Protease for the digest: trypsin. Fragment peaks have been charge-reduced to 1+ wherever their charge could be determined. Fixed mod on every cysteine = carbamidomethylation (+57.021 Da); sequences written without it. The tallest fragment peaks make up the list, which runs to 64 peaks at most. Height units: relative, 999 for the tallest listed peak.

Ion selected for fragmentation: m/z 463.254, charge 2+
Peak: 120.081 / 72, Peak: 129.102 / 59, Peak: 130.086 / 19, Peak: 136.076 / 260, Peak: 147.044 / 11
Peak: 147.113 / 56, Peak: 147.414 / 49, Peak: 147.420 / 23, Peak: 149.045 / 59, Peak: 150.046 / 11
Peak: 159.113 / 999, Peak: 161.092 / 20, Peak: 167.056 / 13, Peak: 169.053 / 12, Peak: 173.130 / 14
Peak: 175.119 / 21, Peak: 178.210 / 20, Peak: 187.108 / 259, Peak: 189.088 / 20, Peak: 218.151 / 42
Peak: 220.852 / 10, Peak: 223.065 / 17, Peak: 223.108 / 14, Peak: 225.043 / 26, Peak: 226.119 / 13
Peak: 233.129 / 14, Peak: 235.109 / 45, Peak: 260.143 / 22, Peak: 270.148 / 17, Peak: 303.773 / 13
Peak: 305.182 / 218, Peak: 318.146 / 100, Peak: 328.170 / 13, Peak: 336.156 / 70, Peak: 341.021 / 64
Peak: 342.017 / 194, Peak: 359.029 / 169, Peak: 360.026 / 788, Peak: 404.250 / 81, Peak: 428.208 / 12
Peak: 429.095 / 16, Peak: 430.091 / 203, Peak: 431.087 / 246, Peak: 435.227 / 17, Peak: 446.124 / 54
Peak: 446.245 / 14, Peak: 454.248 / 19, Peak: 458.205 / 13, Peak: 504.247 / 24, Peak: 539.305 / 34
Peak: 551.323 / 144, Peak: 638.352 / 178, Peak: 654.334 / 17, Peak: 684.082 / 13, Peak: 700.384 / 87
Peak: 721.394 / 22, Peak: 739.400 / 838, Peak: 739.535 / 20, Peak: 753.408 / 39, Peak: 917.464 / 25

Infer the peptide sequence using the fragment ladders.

Precursor: m/z 463.254; charge: 2+; neutral mass: 924.493 Da.

y series, C-terminal residue first, counted from water plus a proton (19.018):
y1 147.113: +128.095 = K
y2 218.151: +71.038 = A
y3 305.182: +87.031 = S
y4 404.250: +99.068 = V
y5 551.323: +147.073 = F
y6 638.352: +87.029 = S
y7 739.400: +101.048 = T
Taking the last y ion from MH+ leaves 186.10 = maybe S + V; order not shown

From these steps alone: (186.10 Da)TSFVSAK.

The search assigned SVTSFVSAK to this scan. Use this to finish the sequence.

Gap 186.10 -> SV (186.100)
Whole peptide: calculated 924.492 Da, measured 924.493.

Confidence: very high, 99%
Marked peaks:
imm F: 120.081
y1-H2O: 129.102
y1-NH3: 130.086
y1: 147.113
a2: 159.113
int TS-CO: 161.092
b2: 187.108
int TS: 189.088
y2: 218.151
int SF: 235.109
b3-H2O: 270.148
y3: 305.182
int TSF-H2O: 318.146
int TSF: 336.156
y4: 404.250
int VTSF: 435.227
precursor-H2O(2+): 454.248
b5-H2O: 504.247
y5: 551.323
y6: 638.352
y7-H2O: 721.394
y7: 739.400